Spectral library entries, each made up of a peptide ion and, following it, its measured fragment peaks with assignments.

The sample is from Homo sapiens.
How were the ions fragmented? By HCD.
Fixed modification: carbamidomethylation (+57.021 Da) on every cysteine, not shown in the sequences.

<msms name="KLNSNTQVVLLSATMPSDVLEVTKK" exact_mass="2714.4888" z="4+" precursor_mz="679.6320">
<Mz>129.103 136.076 157.134 171.150 185.129 199.181 227.176 242.115 260.125 373.155 376.255 384.705 393.711 443.245 445.022 486.239 492.779 549.318 558.321 604.380 623.843 674.370 709.886 717.455 744.401 753.403 786.412 809.946 866.487 868.457 869.462 869.976 885.483 984.553 1018.592 1097.640 1115.636 1130.529 1246.677 1347.723</Mz>
<intensity>174 81 148 111 150 162 95 111 159 86 73 91 102 212 84 72 144 92 500 68 165 100 142 65 79 311 346 164 118 72 84 70 553 422 79 191 999 104 110 85</intensity>
<assignment>"y1-H2O" "" "" "" "" "internal-LL-CO" "internal-LL" "internal-SAT-H2O" "internal-SAT" "" "y3" "b7-H2O 2+" "b7 2+" "b8 2+" "" "" "b9 2+" "b10 2+" "y10 2+" "" "y11 2+" "y12 2+" "y13 2+" "y6" "y14-H2O 2+" "y14 2+" "b7" "y15 2+" "y16 2+" "b8-NH3" "" "" "b8" "b9" "y9" "b10" "y10" "" "y11" "y12"</assignment>
</msms>
Estimated confidence: 0.99

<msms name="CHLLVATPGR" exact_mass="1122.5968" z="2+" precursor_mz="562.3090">
<Mz>110.072 129.103 145.061 175.120 193.098 223.156 246.100 251.151 263.061 264.111 269.162 270.103 280.087 298.098 312.168 329.194 346.225 376.144 383.187 393.171 411.182 430.243 482.293 483.269 496.273 501.280 504.771 524.267 544.793 556.323 595.345 600.349 623.336 662.368 669.408 694.375 713.434 826.518 848.435 941.400</Mz>
<intensity>204 25 26 75 33 64 131 99 24 26 27 45 157 848 160 120 26 26 178 25 449 121 93 52 67 401 30 221 24 26 26 697 86 57 40 31 999 431 59 64</intensity>
<assignment>"H immonium" "" "" "y1" "" "internal-HL-CO" "" "internal-HL" "" "" "" "a2" "b2-H2O" "b2" "b5 2+" "y3" "" "" "a3" "b3-H2O" "b3" "y4" "y9 2+" "y5-H2O" "a4" "y5" "" "b4" "" "" "a5" "y6" "b5" "" "" "b6" "y7" "y8" "" ""</assignment>
</msms>
Estimated confidence: 0.99

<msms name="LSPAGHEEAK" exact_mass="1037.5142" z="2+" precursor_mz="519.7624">
<Mz>110.071 129.102 130.086 137.116 141.102 147.112 155.126 169.097 173.128 175.118 201.123 218.149 299.061 339.693 340.184 348.697 363.176 371.178 405.209 410.700 419.705 455.743 463.221 476.233 492.218 502.748 511.260 511.753 522.277 524.208 561.338 613.294 621.261 670.313 692.296 724.407 741.350 838.402 865.413 925.435</Mz>
<intensity>123 279 98 262 158 166 55 121 271 289 220 230 59 59 64 474 58 89 77 76 999 70 170 83 110 73 239 85 58 114 92 64 195 462 155 105 544 474 121 64</intensity>
<assignment>"H immonium" "y1-H2O" "y1-NH3" "" "internal-PA-CO" "y1" "" "internal-PA" "a2" "" "b2" "y2" "" "" "" "" "internal-PAGH" "y7 2+" "" "y8-H2O 2+" "y8 2+" "" "y9 2+" "y4" "internal-PAGHE" "" "" "" "" "" "" "y5" "internal-PAGHEE" "y6" "" "" "y7" "y8" "" "y9"</assignment>
</msms>
Estimated confidence: 0.99

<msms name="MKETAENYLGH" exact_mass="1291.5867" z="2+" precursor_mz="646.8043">
<Mz>110.072 129.103 156.077 195.089 213.099 215.122 240.135 243.117 260.144 284.010 286.142 326.183 371.176 387.189 389.188 470.228 489.248 490.242 496.996 549.349 572.276 572.776 581.285 587.280 603.291 637.795 638.308 638.798 639.290 714.323 732.333 803.371 804.358 904.419 967.418 997.439 1015.455 1033.461 1137.531 1161.557</Mz>
<intensity>170 999 405 50 463 76 49 53 222 45 97 152 57 28 249 49 108 67 63 37 50 60 230 53 116 27 85 165 151 60 127 144 103 311 29 30 145 469 65 55</intensity>
<assignment>"H immonium" "" "y1" "y2-H2O" "y2" "" "" "b2-NH3" "b2" "" "" "y3" "b3-H2O" "" "b3" "" "y4" "" "" "" "y10-H2O 2+" "y10-H2O 2+ isotope" "y10 2+" "" "y5" "precursor-H2O 2+" "" "" "" "y6-H2O" "y6" "y7" "b7" "y8" "b8" "" "y9-H2O" "y9" "b10" "y10"</assignment>
</msms>
Estimated confidence: 0.99